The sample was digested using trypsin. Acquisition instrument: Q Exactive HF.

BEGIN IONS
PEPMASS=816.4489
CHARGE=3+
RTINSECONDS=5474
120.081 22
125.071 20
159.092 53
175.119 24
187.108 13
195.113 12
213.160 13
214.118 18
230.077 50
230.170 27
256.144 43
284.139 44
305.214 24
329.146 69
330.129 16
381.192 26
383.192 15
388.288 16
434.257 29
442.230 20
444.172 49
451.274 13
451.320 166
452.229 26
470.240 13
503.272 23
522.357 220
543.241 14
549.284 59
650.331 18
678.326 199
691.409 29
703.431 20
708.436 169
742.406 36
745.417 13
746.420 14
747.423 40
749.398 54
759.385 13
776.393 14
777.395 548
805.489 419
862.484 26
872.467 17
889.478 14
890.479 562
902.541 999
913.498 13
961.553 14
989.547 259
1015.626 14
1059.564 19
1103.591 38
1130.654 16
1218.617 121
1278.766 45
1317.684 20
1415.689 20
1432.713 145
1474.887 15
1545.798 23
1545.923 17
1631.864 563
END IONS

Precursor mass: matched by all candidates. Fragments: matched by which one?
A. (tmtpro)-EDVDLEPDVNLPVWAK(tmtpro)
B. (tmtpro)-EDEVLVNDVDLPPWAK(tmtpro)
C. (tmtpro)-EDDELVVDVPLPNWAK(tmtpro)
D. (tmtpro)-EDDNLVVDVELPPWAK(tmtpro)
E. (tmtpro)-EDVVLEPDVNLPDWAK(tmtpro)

Option B: (tmtpro)-EDEVLVNDVDLPPWAK(tmtpro). Tally of matched b and y ions: 5 for A, 18 for B, 5 for C, 10 for D and 7 for E.

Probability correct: 0.99
Ion assignments: 159.092 [W immonium], 195.113 [internal-PP], 213.160 [internal-VL], 214.118 [internal-VN], 230.077 [internal-ND], 256.144 [internal-PW-28], 284.139 [internal-PW], 305.214 [whole tag], 329.146 [internal-VND], 330.129 [internal-DVD], 381.192 [internal-PPW], 434.257 [b1], 442.230 [internal-LVND], 444.172 [internal-NDVD], 451.320 [y1], 452.229 [internal-PPWA], 522.357 [y2], 549.284 [b2], 650.331 [a3], 678.326 [b3], 691.409 [y3-17], 708.436 [y3], 749.398 [a4], 759.385 [b4-18], 777.395 [b4], 805.489 [y4], 862.484 [a5], 872.467 [b5-18], 890.479 [b5], 902.541 [y5], 961.553 [a6], 989.547 [b6], 1015.626 [y6], 1103.591 [b7], 1130.654 [y7], 1218.617 [b8], 1317.684 [b9], 1415.689 [b10-17], 1432.713 [b10], 1545.798 [b11]